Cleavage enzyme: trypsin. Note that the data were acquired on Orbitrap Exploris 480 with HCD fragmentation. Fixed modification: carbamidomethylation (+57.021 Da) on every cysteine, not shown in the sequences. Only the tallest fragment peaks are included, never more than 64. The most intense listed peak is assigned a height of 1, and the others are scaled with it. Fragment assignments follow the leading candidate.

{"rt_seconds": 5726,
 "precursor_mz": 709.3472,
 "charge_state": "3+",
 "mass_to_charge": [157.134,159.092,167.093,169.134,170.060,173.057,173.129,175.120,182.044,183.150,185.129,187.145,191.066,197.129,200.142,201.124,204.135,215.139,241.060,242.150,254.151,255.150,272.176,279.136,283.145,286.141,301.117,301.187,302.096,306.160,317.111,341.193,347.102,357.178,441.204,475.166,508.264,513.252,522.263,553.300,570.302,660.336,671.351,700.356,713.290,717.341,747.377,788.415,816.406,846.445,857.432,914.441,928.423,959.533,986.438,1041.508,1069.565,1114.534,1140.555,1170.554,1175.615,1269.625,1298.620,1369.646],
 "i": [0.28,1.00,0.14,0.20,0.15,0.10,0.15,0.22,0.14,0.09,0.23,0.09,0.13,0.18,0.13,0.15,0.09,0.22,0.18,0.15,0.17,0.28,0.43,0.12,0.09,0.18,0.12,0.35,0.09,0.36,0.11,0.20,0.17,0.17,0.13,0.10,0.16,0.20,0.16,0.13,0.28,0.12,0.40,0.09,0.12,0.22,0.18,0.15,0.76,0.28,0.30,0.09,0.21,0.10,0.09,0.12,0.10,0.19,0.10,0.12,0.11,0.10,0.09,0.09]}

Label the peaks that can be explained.
m/z 159.092: W immonium
m/z 175.120: y1
m/z 272.176: a2
m/z 306.160: y2
m/z 713.290: y5
m/z 928.423: y7
m/z 1041.508: y8
m/z 1170.554: y9
m/z 1298.620: y10
m/z 1369.646: y11

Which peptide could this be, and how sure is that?
WLSLQEAQEISKYEDMR
Confidence in the match: very strong, 99%